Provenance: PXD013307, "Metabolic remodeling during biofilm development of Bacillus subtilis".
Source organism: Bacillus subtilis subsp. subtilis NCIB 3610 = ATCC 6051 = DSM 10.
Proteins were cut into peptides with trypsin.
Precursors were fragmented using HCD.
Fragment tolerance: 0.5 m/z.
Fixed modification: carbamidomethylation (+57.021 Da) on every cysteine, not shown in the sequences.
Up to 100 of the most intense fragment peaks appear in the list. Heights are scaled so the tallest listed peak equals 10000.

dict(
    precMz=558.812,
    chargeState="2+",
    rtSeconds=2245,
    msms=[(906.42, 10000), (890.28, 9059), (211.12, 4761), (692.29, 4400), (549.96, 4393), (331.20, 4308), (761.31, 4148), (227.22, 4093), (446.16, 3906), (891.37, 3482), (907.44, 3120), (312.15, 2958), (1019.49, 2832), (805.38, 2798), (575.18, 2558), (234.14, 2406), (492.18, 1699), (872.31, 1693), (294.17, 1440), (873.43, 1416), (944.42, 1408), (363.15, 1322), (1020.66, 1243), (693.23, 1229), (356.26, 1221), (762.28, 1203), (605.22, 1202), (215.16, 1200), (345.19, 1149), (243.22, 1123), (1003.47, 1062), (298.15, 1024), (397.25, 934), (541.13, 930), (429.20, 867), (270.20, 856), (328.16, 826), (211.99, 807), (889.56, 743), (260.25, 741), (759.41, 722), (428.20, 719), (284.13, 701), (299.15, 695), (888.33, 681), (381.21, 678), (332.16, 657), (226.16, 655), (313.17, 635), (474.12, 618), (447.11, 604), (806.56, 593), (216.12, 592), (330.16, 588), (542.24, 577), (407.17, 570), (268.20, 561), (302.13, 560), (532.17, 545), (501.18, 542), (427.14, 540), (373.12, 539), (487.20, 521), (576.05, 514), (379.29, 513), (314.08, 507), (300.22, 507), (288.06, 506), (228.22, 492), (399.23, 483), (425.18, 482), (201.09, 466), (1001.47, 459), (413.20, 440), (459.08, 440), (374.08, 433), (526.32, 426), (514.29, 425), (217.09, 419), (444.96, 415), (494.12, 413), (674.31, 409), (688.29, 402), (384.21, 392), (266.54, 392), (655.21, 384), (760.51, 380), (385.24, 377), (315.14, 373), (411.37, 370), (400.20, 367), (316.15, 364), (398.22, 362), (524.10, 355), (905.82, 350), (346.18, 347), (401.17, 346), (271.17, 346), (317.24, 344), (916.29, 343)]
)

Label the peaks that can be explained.
906.42 -> y8, 211.12 -> b2, 692.29 -> y6, 549.96 -> prec-H2O++, 907.44 -> y8 isotope, 312.15 -> b3, 1019.49 -> y9, 805.38 -> y7, 234.14 -> y2, 492.18 -> y4, 294.17 -> b3-H2O, 363.15 -> y3, 1020.66 -> y9 isotope, 693.23 -> y6 isotope, 605.22 -> y5, 345.19 -> y3-H2O, 397.25 -> a4, 284.13 -> a3, 806.56 -> y7 isotope, 407.17 -> b4-H2O, 425.18 -> b4, 1001.47 -> y9-H2O, 674.31 -> y6-H2O

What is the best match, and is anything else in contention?
PLTLSLEESK
Confidence: firm, 99%